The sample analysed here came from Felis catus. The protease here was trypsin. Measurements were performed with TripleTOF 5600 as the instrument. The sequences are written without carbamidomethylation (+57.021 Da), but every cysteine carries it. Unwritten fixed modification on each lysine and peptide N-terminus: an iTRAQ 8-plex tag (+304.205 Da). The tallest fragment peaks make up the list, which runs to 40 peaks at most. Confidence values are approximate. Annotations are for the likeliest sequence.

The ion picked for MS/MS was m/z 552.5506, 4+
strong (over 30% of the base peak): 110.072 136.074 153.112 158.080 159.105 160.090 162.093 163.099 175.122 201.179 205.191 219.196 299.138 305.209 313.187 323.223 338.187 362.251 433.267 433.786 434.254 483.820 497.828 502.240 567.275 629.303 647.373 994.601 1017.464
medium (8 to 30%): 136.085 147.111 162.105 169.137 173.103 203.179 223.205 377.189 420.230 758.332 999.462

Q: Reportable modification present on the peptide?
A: No, none.

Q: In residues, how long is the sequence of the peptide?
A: Number of residues: 14.

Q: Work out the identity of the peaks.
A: y1 at 175.122 | y2 at 338.187 | y5 at 629.303 | y6 at 758.332 | y9 at 1017.464 | b1 at 434.254 | b2++ at 433.786 | b3 at 994.601 | y9-H2O at 999.462 | imm Y at 136.074

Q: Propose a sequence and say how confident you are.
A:
  EKQPVTGTEGAYYR: 99%

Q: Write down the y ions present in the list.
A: y1, y2, y5, y6 and y9.

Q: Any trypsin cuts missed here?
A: The missed-cleavage count is 1, with no cut after K2.